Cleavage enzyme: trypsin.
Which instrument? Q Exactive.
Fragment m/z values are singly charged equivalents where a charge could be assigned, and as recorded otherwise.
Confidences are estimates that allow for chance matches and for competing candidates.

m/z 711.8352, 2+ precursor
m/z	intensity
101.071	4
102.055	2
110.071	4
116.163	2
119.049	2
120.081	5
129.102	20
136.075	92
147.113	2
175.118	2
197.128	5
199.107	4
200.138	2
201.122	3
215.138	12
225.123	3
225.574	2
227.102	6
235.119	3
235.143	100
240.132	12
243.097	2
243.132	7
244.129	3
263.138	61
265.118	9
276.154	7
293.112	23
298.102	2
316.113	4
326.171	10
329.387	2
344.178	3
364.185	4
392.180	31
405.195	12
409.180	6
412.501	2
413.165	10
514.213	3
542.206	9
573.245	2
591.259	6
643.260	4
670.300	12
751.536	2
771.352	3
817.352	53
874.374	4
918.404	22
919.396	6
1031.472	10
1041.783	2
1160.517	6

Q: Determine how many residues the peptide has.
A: Its length is 12 residues.

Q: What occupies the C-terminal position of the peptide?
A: Glutamate, E.

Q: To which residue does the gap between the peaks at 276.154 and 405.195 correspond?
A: Gap 129.041: glutamate (E), residue mass 129.043.

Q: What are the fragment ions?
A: 276.154 y2 +KE; 405.195 y3 +E; 591.259 y5 +GE; 817.352 y7 +PE; 409.180 y7++; 918.404 y8 +T; 1031.472 y9 +I; 1160.517 y10 +E; 263.138 b2 +VY; 392.180 b3 +E; 573.245 y5-H2O; 235.143 a2; 364.185 a3; 197.128 internal IT-H2O; 199.107 internal TP; 215.138 internal IT; 225.123 internal EI-H2O; 227.102 internal PE; 243.132 internal EI; 265.118 internal YE-CO; 293.112 internal YE; 298.102 internal EGE-H2O; 316.113 internal EGE; 326.171 internal EIT-H2O; 344.178 internal EIT; 413.165 internal PEGE; 542.206 internal PEGEE; 670.300 internal PEGEEK; 102.055 imm(E); 136.075 imm(Y)

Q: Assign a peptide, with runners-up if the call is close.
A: VYEITPEGEEKE, very strong

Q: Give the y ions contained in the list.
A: y2, y3, y5, y7, y8, y9 and y10.

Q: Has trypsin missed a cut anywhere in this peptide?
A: 1, after K11.

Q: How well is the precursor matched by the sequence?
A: Theoretical m/z = 711.8354, thus error = -0.3 ppm.

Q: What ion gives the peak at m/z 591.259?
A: m/z 591.259 corresponds to y5, i.e. the last 5 residues (GEEKE), charge 1+.